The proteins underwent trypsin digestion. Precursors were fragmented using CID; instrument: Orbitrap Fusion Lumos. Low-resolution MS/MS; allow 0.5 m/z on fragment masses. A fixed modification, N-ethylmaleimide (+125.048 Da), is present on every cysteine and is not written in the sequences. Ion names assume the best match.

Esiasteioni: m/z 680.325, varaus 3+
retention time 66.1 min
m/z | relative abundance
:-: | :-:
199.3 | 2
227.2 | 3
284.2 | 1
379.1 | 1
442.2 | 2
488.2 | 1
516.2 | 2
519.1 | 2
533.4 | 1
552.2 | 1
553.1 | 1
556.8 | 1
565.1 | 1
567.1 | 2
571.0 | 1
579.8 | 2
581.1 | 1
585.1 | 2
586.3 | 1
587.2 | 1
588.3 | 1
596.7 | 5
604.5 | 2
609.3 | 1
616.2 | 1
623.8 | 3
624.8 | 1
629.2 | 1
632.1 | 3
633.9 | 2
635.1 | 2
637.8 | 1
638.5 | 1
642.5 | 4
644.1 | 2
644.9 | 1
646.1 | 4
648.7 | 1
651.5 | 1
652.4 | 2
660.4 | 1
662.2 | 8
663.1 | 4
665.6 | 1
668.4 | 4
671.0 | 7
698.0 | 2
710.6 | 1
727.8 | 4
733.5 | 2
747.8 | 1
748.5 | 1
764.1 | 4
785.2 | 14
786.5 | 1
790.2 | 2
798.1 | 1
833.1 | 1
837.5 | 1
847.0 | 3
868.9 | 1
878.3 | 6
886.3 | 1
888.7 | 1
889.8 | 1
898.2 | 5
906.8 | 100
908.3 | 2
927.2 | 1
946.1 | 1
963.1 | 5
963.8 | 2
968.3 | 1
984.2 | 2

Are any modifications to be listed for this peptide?
The answer is no.

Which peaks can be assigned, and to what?
764.1 = y7; 596.7 = y10^2; 646.1 = y11^2; 727.8 = y12^2; 785.2 = y13^2; 878.3 = y14^2; 906.8 = y15^2; 963.1 = y16^2; 567.1 = b5-H2O; 442.2 = a4

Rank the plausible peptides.
LLGWDYVHQYSSAEQSR
Confidence: 0.99

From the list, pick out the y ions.
y7, y10, y11, y12, y13, y14, y15 and y16.